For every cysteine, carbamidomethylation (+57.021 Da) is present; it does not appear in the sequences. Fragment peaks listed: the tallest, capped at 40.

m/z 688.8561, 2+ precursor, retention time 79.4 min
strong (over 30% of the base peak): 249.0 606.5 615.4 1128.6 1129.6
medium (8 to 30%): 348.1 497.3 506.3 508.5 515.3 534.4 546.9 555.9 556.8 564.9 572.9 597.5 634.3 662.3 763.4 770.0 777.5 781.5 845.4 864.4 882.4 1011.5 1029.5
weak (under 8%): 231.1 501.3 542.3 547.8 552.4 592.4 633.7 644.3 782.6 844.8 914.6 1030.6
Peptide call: TIHSLGATTFVTE, almost certain, 99%
Monoisotopic mass: 1375.6983 Da
Mass error: -0.5 ppm
Share of listed intensity explained: 65%
Bonds covered: 6 of 12
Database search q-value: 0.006
Source protein: Elongation factor 3 (tef3, O94489)
Location: 231-243
Taxon: Schizosaccharomyces pombe
Measured neutral mass: 1375.698 Da
Residues the ladder does not order: T1-L5, G6-T8
Fragment ions:
* 249.0 = y2+
* 348.1 = y3+
* 552.4 = b5+
* 781.5 = b8+
* 882.4 = b9+
* 1029.5 = b10+
* 515.3 = b10++
* 1128.6 = b11+
* 564.9 = b11++
* 615.4 = b12++
* 231.1 = y2-H2O+
* 572.9 = y11-H2O++
* 534.4 = b5-H2O+
* 592.4 = b6-NH3+
* 662.3 = b7-H2O+
* 763.4 = b8-H2O+
* 864.4 = b9-H2O+
* 1011.5 = b10-H2O+
* 606.5 = b12-H2O++
* 782.6 = b8+ 13C
* 1030.6 = b10+ 13C
* 1129.6 = b11+ 13C

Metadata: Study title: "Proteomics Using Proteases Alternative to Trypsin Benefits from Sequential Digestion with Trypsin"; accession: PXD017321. The sample material stems from Schizosaccharomyces pombe OY26. Conditions of this sample: strain: oy26; material: whole cell lysate; extract: in-gel digest with GluC. Peptides were produced with Glu-C as the protease. Fragmentation was carried out by CID, with LTQ Orbitrap Elite as the instrument. Expect fragment mass errors of up to 0.5 m/z.